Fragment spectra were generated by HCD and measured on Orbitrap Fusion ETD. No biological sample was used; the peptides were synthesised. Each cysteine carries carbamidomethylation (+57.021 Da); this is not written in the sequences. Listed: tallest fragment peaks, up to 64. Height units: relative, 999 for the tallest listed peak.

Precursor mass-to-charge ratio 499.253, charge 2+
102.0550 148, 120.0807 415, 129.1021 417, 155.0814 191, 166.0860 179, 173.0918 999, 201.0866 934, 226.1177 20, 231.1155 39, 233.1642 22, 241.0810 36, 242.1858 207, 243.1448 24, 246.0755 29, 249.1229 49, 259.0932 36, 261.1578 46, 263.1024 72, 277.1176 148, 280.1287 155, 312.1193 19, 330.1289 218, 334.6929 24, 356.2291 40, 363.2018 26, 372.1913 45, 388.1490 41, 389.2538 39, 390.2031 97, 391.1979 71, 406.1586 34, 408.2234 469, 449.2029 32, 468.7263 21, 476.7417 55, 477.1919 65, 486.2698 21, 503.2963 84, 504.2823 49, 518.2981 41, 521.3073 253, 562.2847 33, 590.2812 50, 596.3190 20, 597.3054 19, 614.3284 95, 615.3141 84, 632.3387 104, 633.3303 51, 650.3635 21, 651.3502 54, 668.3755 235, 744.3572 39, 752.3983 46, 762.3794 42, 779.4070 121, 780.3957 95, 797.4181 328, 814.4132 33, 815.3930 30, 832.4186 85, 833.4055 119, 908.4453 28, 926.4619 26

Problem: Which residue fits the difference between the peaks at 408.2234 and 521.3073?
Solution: The distance between the peaks is 113.0839, which fits the residue mass of leucine or isoleucine (L/I), 113.0841.

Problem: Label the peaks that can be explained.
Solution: 102.0550 imm E, 120.0807 imm F, 166.0860 y1, 173.0918 a2, 201.0866 b2, 241.0810 internal-EE-H2O, 242.1858 internal-LK, 243.1448 internal-KN, 249.1229 internal-EF-CO, 259.0932 internal-EE, 261.1578 y4^2, 263.1024 y2-NH3, 277.1176 internal-EF, 280.1287 y2, 312.1193 b3-H2O, 330.1289 b3, 334.6929 y5^2, 356.2291 internal-LKN, 388.1490 internal-EEF-H2O, 389.2538 internal-FLK, 390.2031 y6-H2O^2, 391.1979 y3-NH3, 406.1586 internal-EEF, 408.2234 y3, 503.2963 y4-H2O, 504.2823 y4-NH3, 518.2981 internal-EFLK, 521.3073 y4, 562.2847 a5, 590.2812 b5, 651.3502 y5-NH3, 668.3755 y5, 779.4070 y6-H2O, 780.3957 y6-NH3, 797.4181 y6, 814.4132 b7-H2O, 815.3930 b7-NH3, 832.4186 b7, 908.4453 y7-H2O, 926.4619 y7

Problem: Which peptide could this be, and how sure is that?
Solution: {"AEEFLKNF": 0.99}

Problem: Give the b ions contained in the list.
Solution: b2, b3, b5 and b7.